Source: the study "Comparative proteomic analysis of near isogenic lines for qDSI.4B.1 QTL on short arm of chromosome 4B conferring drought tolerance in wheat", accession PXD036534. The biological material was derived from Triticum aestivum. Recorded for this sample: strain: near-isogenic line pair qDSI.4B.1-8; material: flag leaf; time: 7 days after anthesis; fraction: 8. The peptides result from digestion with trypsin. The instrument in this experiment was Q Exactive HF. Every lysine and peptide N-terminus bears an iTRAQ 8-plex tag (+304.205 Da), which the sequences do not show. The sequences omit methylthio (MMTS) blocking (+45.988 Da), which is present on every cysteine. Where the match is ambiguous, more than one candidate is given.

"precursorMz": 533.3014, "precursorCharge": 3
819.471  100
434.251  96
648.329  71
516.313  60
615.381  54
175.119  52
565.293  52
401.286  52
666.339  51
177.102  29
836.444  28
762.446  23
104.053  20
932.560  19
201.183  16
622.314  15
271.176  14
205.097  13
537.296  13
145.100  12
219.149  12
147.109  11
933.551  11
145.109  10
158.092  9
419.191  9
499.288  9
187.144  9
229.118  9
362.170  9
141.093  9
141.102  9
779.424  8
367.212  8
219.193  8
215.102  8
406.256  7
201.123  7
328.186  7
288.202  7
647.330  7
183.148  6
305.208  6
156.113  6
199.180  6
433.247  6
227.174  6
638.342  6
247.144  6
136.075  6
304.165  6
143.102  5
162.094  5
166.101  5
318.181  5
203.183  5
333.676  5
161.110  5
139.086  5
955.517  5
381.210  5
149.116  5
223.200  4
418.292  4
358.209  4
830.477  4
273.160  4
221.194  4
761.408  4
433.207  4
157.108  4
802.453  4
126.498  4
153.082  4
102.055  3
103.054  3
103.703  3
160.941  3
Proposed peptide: EMTLGFVDLLR (high, 99%)
PTMs: only the fixed ones | Monoisotopic mass: 1596.8852 Da | Error: -1.8 ppm | Matched intensity: 78% | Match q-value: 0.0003 | Neutral mass: 1596.882 Da
Ion assignments: 102.055 (imm(E)), 104.053 (imm(M)), 157.108 (y1-H2O), 158.092 (y1-NH3), 175.119 (y1), 177.102 (internal GF-CO), 199.180 (internal LL-CO), 201.123 (internal DL-CO), 205.097 (internal GF), 215.102 (internal VD), 219.149 (internal FV-CO), 227.174 (internal LL), 229.118 (internal DL), 247.144 (internal FV), 271.176 (y2-NH3), 288.202 (y2), 304.165 (internal GFV), 318.181 (internal LGF), 328.186 (internal VDL), 362.170 (internal FVD), 401.286 (y3), 406.256 (a1), 419.191 (internal GFVD), 434.251 (b1), 499.288 (y4-NH3), 516.313 (y4), 537.296 (a2), 565.293 (b2), 615.381 (y5), 638.342 (a3), 648.329 (b3-H2O), 666.339 (b3), 761.408 (b4-H2O), 762.446 (y6), 779.424 (b4), 819.471 (y7), 836.444 (b5), 932.560 (y8)